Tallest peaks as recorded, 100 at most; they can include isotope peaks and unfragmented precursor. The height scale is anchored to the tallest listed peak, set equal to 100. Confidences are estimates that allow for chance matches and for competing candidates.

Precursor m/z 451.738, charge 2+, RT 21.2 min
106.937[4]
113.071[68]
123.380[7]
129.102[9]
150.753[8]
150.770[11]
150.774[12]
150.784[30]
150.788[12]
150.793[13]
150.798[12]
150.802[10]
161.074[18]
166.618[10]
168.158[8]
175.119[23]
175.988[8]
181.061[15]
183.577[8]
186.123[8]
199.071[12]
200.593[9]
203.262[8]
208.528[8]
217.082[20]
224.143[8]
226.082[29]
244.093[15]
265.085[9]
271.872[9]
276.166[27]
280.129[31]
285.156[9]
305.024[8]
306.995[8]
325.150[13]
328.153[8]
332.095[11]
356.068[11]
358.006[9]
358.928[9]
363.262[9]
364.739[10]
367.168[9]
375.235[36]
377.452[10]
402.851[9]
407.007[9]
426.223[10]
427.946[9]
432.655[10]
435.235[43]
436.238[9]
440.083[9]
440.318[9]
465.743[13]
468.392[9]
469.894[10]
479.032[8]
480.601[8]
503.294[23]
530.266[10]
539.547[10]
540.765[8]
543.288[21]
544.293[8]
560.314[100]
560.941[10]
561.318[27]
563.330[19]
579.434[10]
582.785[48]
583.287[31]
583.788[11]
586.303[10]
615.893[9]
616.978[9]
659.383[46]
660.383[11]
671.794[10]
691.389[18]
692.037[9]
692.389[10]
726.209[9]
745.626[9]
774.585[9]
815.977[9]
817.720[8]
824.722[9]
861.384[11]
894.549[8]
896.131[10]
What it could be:
* ENVGQVTR, very high, 99%
PTMs: none; Chemical formula: C36H63N13O14; Calculated monoisotopic mass: 901.4617 Da; Intensity explained: 29%; Cleavages seen: 6 of 7; Taxon: Chlamydomonas reinhardtii; Measured neutral mass: 901.461 Da; Order not shown by the fragments: E1-N2
Assignments:
y1	175.12
b2-H2O	226.08
b2	244.09
y2	276.17
internal VGQ	285.16
b3-H2O	325.15
y3	375.24
y4	503.29
y5-NH3	543.29
y5-NH3 13C	544.29
y5	560.31
y5 13C	561.32
y6	659.38
y6 13C	660.38

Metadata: The sample was prepared from Chlamydomonas reinhardtii. Digest: trypsin. MS used: Orbitrap Fusion.